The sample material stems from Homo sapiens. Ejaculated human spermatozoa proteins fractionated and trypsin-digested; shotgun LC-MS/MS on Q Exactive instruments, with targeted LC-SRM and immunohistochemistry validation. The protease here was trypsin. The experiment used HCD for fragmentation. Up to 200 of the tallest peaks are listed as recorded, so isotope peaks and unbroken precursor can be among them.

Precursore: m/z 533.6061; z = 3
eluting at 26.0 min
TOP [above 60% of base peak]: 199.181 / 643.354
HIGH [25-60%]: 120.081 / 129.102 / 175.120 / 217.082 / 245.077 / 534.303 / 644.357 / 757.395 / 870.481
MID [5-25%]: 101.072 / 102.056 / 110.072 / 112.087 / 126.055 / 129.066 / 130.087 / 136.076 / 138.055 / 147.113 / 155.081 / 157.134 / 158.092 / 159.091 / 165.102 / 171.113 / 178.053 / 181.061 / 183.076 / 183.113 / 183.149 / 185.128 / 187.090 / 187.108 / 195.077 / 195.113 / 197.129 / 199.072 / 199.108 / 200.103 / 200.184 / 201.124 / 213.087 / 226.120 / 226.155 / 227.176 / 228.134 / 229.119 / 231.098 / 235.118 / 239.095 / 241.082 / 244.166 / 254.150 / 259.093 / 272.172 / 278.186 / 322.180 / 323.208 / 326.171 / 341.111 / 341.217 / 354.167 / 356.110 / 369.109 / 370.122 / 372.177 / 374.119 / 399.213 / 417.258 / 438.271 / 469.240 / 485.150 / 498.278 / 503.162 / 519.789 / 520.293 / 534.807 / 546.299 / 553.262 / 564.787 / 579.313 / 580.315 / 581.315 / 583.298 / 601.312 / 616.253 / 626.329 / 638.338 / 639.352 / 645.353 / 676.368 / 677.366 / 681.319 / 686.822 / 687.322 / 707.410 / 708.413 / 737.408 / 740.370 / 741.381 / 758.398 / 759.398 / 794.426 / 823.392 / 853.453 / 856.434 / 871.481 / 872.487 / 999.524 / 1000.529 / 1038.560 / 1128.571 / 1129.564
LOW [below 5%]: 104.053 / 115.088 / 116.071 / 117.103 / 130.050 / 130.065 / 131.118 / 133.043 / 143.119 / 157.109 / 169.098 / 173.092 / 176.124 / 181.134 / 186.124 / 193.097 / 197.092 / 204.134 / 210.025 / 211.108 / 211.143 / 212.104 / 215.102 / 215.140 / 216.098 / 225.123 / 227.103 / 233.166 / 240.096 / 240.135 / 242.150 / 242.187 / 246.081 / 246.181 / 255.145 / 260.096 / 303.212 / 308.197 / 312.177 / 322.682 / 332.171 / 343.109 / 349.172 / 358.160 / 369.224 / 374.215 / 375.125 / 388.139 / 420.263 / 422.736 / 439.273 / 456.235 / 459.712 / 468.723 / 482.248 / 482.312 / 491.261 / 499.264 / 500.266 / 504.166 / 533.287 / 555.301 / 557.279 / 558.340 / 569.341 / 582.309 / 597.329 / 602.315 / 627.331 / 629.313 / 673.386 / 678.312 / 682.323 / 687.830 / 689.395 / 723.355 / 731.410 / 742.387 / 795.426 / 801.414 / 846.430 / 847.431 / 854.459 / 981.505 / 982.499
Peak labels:
| m/z | ion |
|---|---|
| 643.354 | y5+ |
| 199.181 | a2+ |
| 757.395 | y6+ |
| 175.120 | y1+ |
| 644.357 | y5+ M+1 |
| 870.481 | y7+ |
| 374.119 | int. DEE |
| 503.162 | int. DEEE |
| 758.398 | y6+ M+1 |
| 740.370 | y6-NH3+ |
| 102.056 | imm E |
| 999.524 | y8+ |
| 417.258 | y3+ |
| 871.481 | y7+ M+1 |
| 322.180 | y5++ |
| 227.176 | b2+ |
| 626.329 | y5-NH3+ |
| 354.167 | int. EEL-H2O |
| 1128.571 | y9+ |
| 1000.529 | y8+ M+1 |
| 546.299 | y4+ |
| 686.822 | y11++ |
| 853.453 | y7-NH3+ |
| 687.322 | y11++ M+1 |
| 200.184 | a2+ M+1 |
| 356.110 | int. DEE-H2O |
| 759.398 | y6+ M+2 |
| 372.177 | int. EEL |
| 469.240 | int. PENK |
| 564.787 | y9++ |
| 112.087 | imm R-NH3 |
| 872.487 | y7+ M+2 |
| 158.092 | y1-NH3+ |
| 629.313 | y10++ |
| 982.499 | y8-NH3+ |
| 358.160 | int. IDE |
| 303.212 | y2+ |
| 504.166 | int. DEEE M+1 |
| 176.124 | y1+ M+1 |
| 375.125 | int. DEE M+1 |
| 627.331 | y5-NH3+ M+1 |
| 687.830 | y11++ M+2 |
| 157.109 | y1-H2O+ |
| 981.505 | y8-H2O+ |
| 322.682 | y5++ M+1 |
| 388.139 | int. EEE |
| 491.261 | y8-H2O++ |
| 678.312 | y11-NH3++ |
| 854.459 | y7-NH3+ M+1 |
Best candidate: IIDEEELNPENKR
Confidence in the match: 0.99
Theoretical neutral mass: 1597.7948 Da | Matched intensity: 38% | Backbone bonds with an ion: 11 of 12 | Protein match: Potassium channel subfamily U member 1 (KCNU1, A8MYU2) | Position in protein: 1003-1015 | Taxon: Homo sapiens | Order taken from the database: none